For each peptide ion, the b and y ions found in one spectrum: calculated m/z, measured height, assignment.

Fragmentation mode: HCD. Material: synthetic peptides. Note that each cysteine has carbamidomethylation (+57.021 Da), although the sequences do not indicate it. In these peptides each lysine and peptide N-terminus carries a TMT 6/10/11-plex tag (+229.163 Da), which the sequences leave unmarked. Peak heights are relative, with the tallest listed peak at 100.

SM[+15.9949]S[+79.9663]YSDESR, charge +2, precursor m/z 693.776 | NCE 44
(175.12 56) y1; (262.15 100) y2; (317.20 31) b1; (391.19 74) y3; (464.24 4) b2; (506.22 9) y4; (593.25 10) y5; (756.32 13) y6

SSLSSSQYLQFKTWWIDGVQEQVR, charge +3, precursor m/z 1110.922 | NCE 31
(815.44 100) y7; (908.01 40) b12(2+); (958.53 40) b13(2+); (1051.57 20) b14(2+); (1144.61 20) b15(2+); (1229.63 20) y10; (1258.66 100) b17(2+)

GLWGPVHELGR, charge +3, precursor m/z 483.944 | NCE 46
(175.12 39) y1; (232.14 14) y2; (287.19 67) b1; (306.17 15) y5(2+); (345.22 44) y3; (400.28 85) b2; (474.27 45) y4; (586.36 47) b3;
(611.33 32) y5; (643.38 100) b4; (710.39 11) y6; (740.43 6) b5; (807.45 5) y7; (839.50 3) b6; (864.47 5) y8

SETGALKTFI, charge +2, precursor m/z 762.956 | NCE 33
(279.17 2) y2; (317.20 24) b1; (446.24 43) b2; (547.29 19) b3; (573.35 81) b7(2+); (604.31 8) b4; (623.87 75) b8(2+); (675.35 19) b5;
(697.41 100) b9(2+); (737.48 21) y4; (788.44 18) b6; (850.56 8) y5; (921.60 4) y6; (978.62 13) y7; (1079.67 17) y8; (1208.71 9) y9

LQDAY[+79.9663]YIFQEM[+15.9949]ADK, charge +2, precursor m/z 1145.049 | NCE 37
(343.25 42) b1; (376.28 100) y1; (471.31 31) b2; (491.30 18) y2; (562.34 18) y3; (586.34 85) b3; (657.38 29) b4; (709.38 3) y4;
(838.42 4) y5; (900.41 27) b5; (966.48 4) y6; (1063.47 23) b6; (1113.54 31) y7; (1176.55 25) b7; (1323.62 10) b8; (1451.68 7) b9